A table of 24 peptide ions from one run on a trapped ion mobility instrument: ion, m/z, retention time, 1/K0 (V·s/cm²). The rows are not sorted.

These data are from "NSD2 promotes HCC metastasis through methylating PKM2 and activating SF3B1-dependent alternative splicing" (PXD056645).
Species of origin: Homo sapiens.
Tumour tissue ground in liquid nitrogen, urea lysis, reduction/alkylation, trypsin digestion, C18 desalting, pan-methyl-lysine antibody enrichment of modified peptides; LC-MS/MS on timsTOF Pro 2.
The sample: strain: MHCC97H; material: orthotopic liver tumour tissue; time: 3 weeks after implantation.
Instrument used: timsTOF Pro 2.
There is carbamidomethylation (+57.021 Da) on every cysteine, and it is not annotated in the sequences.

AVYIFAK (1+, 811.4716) RT 30.8 min; 1/K0 = 1.309
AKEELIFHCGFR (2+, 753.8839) RT 27.8 min; 1/K0 = 1.036
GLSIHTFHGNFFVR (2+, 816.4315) RT 38.1 min; 1/K0 = 1.093
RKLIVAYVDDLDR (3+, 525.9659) RT 34.4 min; 1/K0 = 0.883
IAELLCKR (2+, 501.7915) RT 19.6 min; 1/K0 = 0.838
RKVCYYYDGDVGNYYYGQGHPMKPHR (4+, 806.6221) RT 22.8 min; 1/K0 = 0.988
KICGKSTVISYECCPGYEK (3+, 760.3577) RT 19.5 min; 1/K0 = 0.921
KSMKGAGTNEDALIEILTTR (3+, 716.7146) RT 46.2 min; 1/K0 = 0.909
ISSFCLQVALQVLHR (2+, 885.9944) RT 54.2 min; 1/K0 = 1.215
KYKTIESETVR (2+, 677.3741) RT 9.8 min; 1/K0 = 0.976
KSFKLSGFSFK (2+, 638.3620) RT 33.6 min; 1/K0 = 0.960
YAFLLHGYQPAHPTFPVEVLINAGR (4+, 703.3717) RT 54.1 min; 1/K0 = 0.995
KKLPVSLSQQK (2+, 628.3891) RT 14.7 min; 1/K0 = 0.955
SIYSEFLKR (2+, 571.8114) RT 34.4 min; 1/K0 = 0.909
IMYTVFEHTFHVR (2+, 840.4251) RT 40.4 min; 1/K0 = 1.149
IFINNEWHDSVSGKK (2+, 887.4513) RT 26.9 min; 1/K0 = 1.137
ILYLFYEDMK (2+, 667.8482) RT 52.3 min; 1/K0 = 0.978
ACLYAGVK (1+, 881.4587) RT 18.9 min; 1/K0 = 1.318
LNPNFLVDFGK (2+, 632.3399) RT 50.9 min; 1/K0 = 0.928
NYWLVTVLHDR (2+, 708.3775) RT 47.8 min; 1/K0 = 1.017
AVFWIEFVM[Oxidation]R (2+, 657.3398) RT 58.6 min; 1/K0 = 0.948
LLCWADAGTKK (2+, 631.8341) RT 26.2 min; 1/K0 = 0.937
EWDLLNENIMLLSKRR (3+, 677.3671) RT 51.7 min; 1/K0 = 0.954
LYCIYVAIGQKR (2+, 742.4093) RT 37.3 min; 1/K0 = 1.032